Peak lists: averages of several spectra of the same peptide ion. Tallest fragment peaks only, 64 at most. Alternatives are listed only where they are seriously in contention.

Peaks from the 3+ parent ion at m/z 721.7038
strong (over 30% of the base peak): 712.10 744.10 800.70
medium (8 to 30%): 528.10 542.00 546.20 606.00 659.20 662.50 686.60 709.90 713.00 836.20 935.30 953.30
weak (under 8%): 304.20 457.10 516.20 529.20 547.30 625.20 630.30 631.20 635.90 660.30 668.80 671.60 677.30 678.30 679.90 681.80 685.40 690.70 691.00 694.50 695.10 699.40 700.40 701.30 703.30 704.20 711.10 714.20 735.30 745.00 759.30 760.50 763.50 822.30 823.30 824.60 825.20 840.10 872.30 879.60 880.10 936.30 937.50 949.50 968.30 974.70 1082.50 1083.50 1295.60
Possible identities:
- EEFSAIYIKPLLENPDER | 0.99
Modifications: none; Monoisotopic mass: 2162.0895 Da; Cleavages seen: 12 of 17; Organism: Schizosaccharomyces pombe; Order not fixed by the main ion series: E1-F3, P10-L11, P15-D16, E17-R18
Peak labels:
304.20: y2
516.20: y4
528.10: y13-H2O³⁺
542.00: y9²⁺
546.20: b5-H2O
547.30: b5-H2O 13C
606.00: y10²⁺
630.30: y5
631.20: y5 13C
659.20: b6-H2O
660.30: b6-H2O 13C
662.50: y11²⁺
677.30: b6
678.30: b6 13C
744.10: y12²⁺
759.30: y6
800.70: y13²⁺
822.30: b7-H2O
823.30: b7-H2O 13C
824.60: b14²⁺
836.20: y14²⁺
872.30: y7
879.60: y15²⁺
935.30: b8-H2O
936.30: b8-H2O 13C
953.30: b8 or y16²⁺
1082.50: y9
1083.50: y9 13C

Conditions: Taxonomy: Schizosaccharomyces pombe. Fragmentation = CID. The fragment scans are low resolution (about ±0.5 m/z).